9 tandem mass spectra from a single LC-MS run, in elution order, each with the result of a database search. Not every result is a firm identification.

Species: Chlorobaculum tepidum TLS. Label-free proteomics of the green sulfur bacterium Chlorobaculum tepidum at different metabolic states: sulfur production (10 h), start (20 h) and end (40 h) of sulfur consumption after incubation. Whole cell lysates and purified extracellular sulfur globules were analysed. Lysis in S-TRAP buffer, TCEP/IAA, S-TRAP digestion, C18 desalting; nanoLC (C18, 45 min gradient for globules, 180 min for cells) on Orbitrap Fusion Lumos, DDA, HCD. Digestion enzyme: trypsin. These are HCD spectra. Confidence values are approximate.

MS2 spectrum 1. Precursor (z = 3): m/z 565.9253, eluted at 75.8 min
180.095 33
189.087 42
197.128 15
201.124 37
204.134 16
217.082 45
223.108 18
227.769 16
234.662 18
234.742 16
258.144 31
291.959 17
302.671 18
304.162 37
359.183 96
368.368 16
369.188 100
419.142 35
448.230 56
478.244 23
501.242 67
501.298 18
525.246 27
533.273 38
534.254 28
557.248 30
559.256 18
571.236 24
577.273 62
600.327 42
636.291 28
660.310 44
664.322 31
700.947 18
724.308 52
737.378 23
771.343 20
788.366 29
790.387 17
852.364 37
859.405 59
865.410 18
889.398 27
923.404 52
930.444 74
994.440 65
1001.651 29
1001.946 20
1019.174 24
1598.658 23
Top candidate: GLSESDIAAQM(ox)EAW(ox)R, moderate
Precursor neutral mass: 1694.754 Da
Assignments: {"b3": 258.144, "y2-H2O": 359.183, "internal-SESD": 419.142, "y3": 448.230, "y4-H2O": 559.256, "b6-H2O": 571.236, "y4": 577.273, "y5-CH4SO": 660.310, "y5": 724.308, "y6-CH4SO": 788.366, "y6": 852.364, "y7-CH4SO": 859.405, "y7": 923.404, "y8-CH4SO": 930.444, "y8": 994.440}

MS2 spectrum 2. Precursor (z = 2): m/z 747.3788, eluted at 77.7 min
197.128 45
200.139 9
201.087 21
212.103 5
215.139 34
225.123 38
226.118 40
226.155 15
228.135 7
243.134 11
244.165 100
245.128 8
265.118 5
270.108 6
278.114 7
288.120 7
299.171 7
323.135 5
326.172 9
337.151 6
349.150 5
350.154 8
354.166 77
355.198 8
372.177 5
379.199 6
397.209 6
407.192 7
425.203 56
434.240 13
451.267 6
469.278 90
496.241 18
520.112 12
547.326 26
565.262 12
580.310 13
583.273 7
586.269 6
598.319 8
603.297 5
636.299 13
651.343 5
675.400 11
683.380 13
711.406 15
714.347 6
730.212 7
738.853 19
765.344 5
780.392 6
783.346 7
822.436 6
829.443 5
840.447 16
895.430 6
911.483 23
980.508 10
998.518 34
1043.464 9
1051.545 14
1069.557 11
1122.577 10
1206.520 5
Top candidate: EIE(-h2o)AASAELEPQPK, very weak or EIEAAS(-h2o)AELEPQPK, very weak
Positional isomers that this scan does not fully resolve.
Precursor neutral mass: 1492.743 Da
Assignments under the best match: {"internal-AE": 201.087, "a2": 215.139, "b2-H2O": 225.123, "internal-PQ": 226.118, "y2-H2O": 226.155, "b2": 243.134, "y2": 244.165, "internal-SAE-H2O": 270.108, "internal-SAE": 288.120, "a3": 326.172, "b3": 354.166, "y3-NH3": 355.198, "internal-ELE": 372.177, "a4": 397.209, "b4-H2O": 407.192, "b4": 425.203, "y4-H2O": 451.267, "y4": 469.278, "b5": 496.241, "b6-H2O": 565.262, "y5-H2O": 580.310, "b6": 583.273, "y5": 598.319, "b7-H2O": 636.299, "y6": 711.406, "b8-H2O": 765.344, "b8": 783.346, "y7-H2O": 822.436, "y7": 840.447, "y8": 911.483, "y9-H2O": 980.508, "y9": 998.518, "y10-H2O": 1051.545, "y10": 1069.557, "y11-H2O": 1122.577}

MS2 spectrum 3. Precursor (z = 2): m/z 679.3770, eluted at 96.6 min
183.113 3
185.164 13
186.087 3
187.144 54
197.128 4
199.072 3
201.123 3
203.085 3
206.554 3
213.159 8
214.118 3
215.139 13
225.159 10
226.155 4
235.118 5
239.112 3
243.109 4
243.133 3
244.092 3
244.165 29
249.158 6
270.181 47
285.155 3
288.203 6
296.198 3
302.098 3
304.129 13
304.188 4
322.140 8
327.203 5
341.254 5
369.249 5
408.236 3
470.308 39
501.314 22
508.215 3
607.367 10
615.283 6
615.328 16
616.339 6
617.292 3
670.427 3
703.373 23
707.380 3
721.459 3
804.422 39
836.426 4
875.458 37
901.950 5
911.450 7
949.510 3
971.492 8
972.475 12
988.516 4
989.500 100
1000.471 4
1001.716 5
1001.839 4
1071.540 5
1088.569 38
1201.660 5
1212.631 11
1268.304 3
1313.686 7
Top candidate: GVLVNATSN(deam)NVIR, very strong
Precursor error: +2.4 ppm | Bond coverage: 9 of 12 | Protein: Acetylornithine aminotransferase (argD, P59316) | Species: Chlorobaculum tepidum | Precursor neutral mass: 1356.739 Da
Assignments: {"internal-VL-CO": 185.164, "internal-NA": 186.087, "internal-VL": 213.159, "internal-VN": 214.118, "b3": 270.181, "internal-VNA": 285.155, "y2": 288.203, "internal-LVN": 327.203, "a4": 341.254, "b4": 369.249, "y4": 501.314, "y5": 616.339, "y6": 703.373, "y7": 804.422, "y8": 875.458, "y9-NH3": 972.475, "y9": 989.500, "y10-NH3": 1071.540, "y10": 1088.569, "y11": 1201.660}

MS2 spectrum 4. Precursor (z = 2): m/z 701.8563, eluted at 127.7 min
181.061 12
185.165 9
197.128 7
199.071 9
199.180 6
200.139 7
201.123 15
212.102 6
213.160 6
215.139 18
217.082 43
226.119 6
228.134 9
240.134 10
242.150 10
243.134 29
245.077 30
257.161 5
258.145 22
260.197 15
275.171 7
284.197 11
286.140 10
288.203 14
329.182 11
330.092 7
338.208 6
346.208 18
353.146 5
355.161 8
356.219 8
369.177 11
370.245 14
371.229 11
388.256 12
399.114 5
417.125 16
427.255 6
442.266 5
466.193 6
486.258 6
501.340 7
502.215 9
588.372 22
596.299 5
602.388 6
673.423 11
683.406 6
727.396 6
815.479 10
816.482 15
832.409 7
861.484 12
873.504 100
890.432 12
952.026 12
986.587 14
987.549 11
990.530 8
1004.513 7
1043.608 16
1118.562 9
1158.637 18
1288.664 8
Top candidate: DEN(deam)GIGDLSLQLK, very strong
Precursor error: -0.5 ppm | Bond coverage: 9 of 12 | Protein: Transporter (CT1745, Q8KBP0) | Species: Chlorobaculum tepidum | Precursor neutral mass: 1401.698 Da
Assignments: {"internal-LS": 201.123, "a2": 217.082, "internal-GIG": 228.134, "internal-LQ": 242.150, "b2": 245.077, "y2": 260.197, "internal-N(deam)GI": 286.140, "internal-SLQ": 329.182, "y3-H2O": 370.245, "y3-NH3": 371.229, "y3": 388.256, "b4-H2O": 399.114, "b4": 417.125, "internal-LSLQ": 442.266, "y4": 501.340, "y5": 588.372, "y7": 816.482, "y8": 873.504, "y9": 986.587, "y10": 1043.608, "y11": 1158.637}

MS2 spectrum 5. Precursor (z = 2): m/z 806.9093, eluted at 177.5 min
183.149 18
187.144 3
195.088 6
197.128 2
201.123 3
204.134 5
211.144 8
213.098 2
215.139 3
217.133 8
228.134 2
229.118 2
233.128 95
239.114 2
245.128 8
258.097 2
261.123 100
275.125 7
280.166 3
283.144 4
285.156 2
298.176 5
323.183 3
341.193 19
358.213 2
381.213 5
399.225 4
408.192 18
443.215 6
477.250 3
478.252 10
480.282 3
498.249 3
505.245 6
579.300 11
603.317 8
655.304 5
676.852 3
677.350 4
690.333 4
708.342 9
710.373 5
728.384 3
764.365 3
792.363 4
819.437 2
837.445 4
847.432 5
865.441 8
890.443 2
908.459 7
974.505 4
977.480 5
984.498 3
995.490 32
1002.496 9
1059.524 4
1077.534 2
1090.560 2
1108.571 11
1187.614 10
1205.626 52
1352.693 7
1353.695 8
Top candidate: PYFPISTVETHHGK, very strong
Precursor error: -0.3 ppm | Bond coverage: 10 of 13 | Protein: Purine nucleoside phosphorylase (deoD, Q8KBH2) | Species: Chlorobaculum tepidum | Precursor neutral mass: 1611.804 Da
Assignments: {"internal-PI-CO": 183.149, "internal-HG": 195.088, "internal-IS": 201.123, "y2": 204.134, "internal-PI": 211.144, "internal-FP-CO": 217.133, "internal-VE": 229.118, "a2": 233.128, "internal-TH": 239.114, "internal-FP": 245.128, "b2": 261.123, "internal-HH": 275.125, "internal-PIS-H2O": 280.166, "internal-PIS": 298.176, "y3-H2O": 323.183, "y3": 341.193, "internal-FPI": 358.213, "internal-PIST": 399.225, "b3": 408.192, "a4": 477.250, "y4": 478.252, "y9++": 498.249, "b4": 505.245, "y5": 579.300, "y11++": 603.317, "y12++": 676.852, "y12++ isotope": 677.350, "y6-H2O": 690.333, "y6": 708.342, "y8-H2O": 890.443, "y8": 908.459, "y9-H2O": 977.480, "y9": 995.490, "y10-H2O": 1090.560, "y10": 1108.571, "y11-H2O": 1187.614, "y11": 1205.626, "y12": 1352.693, "y12 isotope": 1353.695}

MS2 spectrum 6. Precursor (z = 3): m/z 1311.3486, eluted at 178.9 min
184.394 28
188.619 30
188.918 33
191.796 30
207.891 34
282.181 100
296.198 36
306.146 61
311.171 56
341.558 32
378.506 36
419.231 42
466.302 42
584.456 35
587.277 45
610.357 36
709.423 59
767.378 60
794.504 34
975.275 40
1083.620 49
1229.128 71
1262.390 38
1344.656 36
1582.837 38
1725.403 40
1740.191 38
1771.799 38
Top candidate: SAFLANYPALIASGVPVVVGTTGWDDVM(ox)PQVREEVVK at M+1, weak or SAFLANYPALIASGVPVVVGTTGW(ox)DDVMPQVREEVVK at M+1, very weak
Positional isomers that this scan does not fully resolve.
Precursor neutral mass: 3931.024 Da (M+1 peak)
Assignments under the best match: {"internal-PAL": 282.181, "internal-VPV": 296.198, "b3": 306.146, "b4": 419.231, "internal-PALIA": 466.302, "b6-NH3": 587.277, "b7": 767.378, "y9": 1083.620, "y30++": 1582.837}

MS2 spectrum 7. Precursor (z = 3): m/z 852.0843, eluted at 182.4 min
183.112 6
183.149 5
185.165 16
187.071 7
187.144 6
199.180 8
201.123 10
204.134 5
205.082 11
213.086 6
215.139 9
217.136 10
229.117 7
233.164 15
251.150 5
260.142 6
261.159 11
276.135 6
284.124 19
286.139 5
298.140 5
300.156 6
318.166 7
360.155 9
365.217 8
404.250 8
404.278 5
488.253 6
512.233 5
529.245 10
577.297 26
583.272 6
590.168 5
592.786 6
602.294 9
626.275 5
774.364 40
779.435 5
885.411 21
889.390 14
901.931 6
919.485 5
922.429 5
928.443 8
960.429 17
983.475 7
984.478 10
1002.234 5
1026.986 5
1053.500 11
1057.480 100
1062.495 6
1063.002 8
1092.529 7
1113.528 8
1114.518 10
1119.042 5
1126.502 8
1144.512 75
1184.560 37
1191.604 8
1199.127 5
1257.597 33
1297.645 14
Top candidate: MKLDNPADVEALLSPADYSALIGE + a sodium ion in place of a proton (+21.982 Da) (site open), strong
Protein: Glycine cleavage system H protein (gcvH, Q8KC04) | Species: Chlorobaculum tepidum | Precursor neutral mass: 2553.231 Da
Assignments: {"internal-LS-H2O": 183.112, "y2-H2O": 187.071, "internal-LS": 201.123, "y2": 205.082, "internal-LD": 229.117, "b2": 260.142, "internal-PAD": 284.124, "internal-ADV": 286.139, "y3-H2O": 300.156, "y3": 318.166, "b4": 488.253, "internal-PADVE": 512.233, "internal-PADVEA": 583.272, "b11++": 592.786, "b5": 602.294, "b8": 885.411, "y8": 889.390, "b17++": 901.931, "y9": 960.429, "b9": 984.478, "b19++": 1026.986, "b20-H2O++": 1053.500, "y10": 1057.480, "b20++": 1062.495, "b20++ isotope": 1063.002, "b10": 1113.528, "b21++": 1119.042, "y11-H2O": 1126.502, "y11": 1144.512, "b11": 1184.560, "y12": 1257.597, "b12": 1297.645}

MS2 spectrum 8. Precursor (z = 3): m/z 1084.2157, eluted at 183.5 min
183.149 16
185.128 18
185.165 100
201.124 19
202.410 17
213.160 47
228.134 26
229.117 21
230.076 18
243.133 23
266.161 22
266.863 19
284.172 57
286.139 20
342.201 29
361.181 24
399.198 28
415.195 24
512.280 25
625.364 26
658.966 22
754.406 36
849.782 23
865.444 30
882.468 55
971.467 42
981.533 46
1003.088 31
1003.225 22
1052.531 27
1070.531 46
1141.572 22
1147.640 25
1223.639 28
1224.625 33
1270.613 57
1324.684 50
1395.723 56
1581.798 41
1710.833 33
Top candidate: VLEAADDKEVAEIGVEWATNQVQELLDHK at M+1, very strong
Bond coverage: 18 of 28 | Protein: Methylenetetrahydrofolate reductase (metF, Q8KCP5) | Species: Chlorobaculum tepidum | Precursor neutral mass: 3249.625 Da (M+1 peak)
Assignments: {"a2": 185.165, "internal-EV-CO": 201.124, "b2": 213.160, "internal-QV": 228.134, "internal-EV": 229.117, "internal-LE": 243.133, "y2-H2O": 266.161, "y2": 284.172, "internal-GVE": 286.139, "b3": 342.201, "y3": 399.198, "internal-VEW": 415.195, "y4": 512.280, "y5": 625.364, "y6": 754.406, "y7-NH3": 865.444, "y7": 882.468, "b9": 971.467, "y8": 981.533, "b10-H2O": 1052.531, "b10": 1070.531, "b11": 1141.572, "y10": 1223.639, "b12": 1270.613, "y11": 1324.684, "y12": 1395.723, "y13": 1581.798, "y14": 1710.833}

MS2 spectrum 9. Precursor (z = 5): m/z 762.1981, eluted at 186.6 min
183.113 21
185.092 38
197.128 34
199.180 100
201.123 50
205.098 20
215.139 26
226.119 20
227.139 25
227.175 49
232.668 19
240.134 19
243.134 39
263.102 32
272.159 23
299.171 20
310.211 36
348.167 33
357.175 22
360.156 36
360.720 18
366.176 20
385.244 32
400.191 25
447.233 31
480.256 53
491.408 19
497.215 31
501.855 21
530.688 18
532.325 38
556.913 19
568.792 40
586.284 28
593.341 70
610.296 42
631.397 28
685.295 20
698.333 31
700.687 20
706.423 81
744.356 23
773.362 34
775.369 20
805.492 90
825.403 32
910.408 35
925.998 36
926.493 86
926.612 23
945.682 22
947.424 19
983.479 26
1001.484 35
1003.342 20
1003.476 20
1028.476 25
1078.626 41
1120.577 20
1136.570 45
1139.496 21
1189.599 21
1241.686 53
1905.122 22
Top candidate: ILTM(ox)DLHAPQIQGFFDIPFDHLYSSVVLID(-h2o)HVK, very weak
Precursor neutral mass: 3805.954 Da
Assignments: {"a2": 199.180, "b2": 227.175, "internal-IQG": 299.171, "b3-H2O": 310.211, "internal-ID(-h2o)H": 348.167, "internal-PFD": 360.156, "internal-DLH": 366.176, "b8-H2O++": 447.233, "y4": 480.256, "internal-PFDH": 497.215, "b10++": 568.792, "y5": 593.341, "internal-PFDHL": 610.296, "y6": 706.423, "internal-PFDHLY": 773.362, "y7": 805.492, "y16++": 925.998, "y10": 1078.626, "b10": 1136.570, "y11": 1241.686}